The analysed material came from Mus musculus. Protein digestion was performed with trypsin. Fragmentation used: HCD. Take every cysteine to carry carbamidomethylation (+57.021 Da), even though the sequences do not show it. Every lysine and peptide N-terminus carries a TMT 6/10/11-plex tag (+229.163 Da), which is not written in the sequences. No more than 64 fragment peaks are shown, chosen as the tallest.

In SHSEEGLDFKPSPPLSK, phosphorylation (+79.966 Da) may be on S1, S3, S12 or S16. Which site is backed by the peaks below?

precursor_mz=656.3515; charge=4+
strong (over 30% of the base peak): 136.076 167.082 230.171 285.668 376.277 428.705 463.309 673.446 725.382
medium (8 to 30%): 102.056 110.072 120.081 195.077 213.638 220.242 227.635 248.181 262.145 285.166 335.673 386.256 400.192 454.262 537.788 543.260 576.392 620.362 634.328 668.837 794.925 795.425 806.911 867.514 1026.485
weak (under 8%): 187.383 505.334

Supporting ion data: y2 at 463.309, y3 at 576.392 and y4 at 673.446. Fit: S12, not S16. The observation of b5²⁺ at 400.192, b6²⁺ at 428.705 and b10²⁺ at 794.925 is consistent with S12 and inconsistent with S3. Take b2²⁺ at 227.635, b6²⁺ at 428.705 and b2 at 454.262: this evidence fits S12 and not S1. The site is S12: SHSEEGLDFKPS[Phospho]PPLSK.

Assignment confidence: 0.99
What each peak is: 376.28 -> y1, 463.31 -> y2, 576.39 -> y3, 673.45 -> y4, 454.26 -> b2, 227.64 -> b2²⁺, 335.67 -> b4²⁺, 400.19 -> b5²⁺, 428.71 -> b6²⁺, 794.93 -> b10²⁺, 262.15 -> b3-H2O²⁺, 620.36 -> internal DFK, 102.06 -> imm(E), 110.07 -> imm(H), 120.08 -> imm(F), 230.17 -> cleaved tag, 795.43 -> b10²⁺ M+1